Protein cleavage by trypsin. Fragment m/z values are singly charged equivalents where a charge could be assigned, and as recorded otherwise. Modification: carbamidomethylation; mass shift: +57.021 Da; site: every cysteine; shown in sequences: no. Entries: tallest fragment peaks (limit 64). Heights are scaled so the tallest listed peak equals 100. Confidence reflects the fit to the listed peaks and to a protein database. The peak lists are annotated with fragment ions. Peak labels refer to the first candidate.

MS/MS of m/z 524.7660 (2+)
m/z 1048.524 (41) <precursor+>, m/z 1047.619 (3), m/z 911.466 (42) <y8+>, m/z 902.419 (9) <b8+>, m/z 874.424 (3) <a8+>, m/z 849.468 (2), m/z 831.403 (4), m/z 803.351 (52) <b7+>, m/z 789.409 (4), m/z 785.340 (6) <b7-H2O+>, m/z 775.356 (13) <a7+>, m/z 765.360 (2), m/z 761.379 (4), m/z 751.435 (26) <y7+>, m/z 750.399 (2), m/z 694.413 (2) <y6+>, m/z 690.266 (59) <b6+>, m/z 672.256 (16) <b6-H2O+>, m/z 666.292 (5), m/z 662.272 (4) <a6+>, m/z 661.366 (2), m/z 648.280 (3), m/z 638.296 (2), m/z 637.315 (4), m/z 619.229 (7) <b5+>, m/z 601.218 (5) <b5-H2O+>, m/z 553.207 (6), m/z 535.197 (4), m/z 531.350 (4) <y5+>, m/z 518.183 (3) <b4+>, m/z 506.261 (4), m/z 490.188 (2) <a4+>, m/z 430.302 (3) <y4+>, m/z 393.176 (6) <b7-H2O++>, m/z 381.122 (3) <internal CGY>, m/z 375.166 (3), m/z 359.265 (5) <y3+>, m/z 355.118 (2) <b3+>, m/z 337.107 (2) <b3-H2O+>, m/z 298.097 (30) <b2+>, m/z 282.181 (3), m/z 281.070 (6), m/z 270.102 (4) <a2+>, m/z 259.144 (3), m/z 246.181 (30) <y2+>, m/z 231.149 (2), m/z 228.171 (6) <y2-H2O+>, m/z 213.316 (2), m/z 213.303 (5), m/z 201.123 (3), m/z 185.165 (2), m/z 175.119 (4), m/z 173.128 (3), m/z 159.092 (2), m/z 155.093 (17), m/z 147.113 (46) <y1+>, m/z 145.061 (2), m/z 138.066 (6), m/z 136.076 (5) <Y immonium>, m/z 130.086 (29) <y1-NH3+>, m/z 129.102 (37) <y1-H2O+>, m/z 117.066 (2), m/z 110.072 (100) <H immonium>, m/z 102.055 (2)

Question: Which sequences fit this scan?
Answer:
1) HCGYTAIVK (prob. 0.99)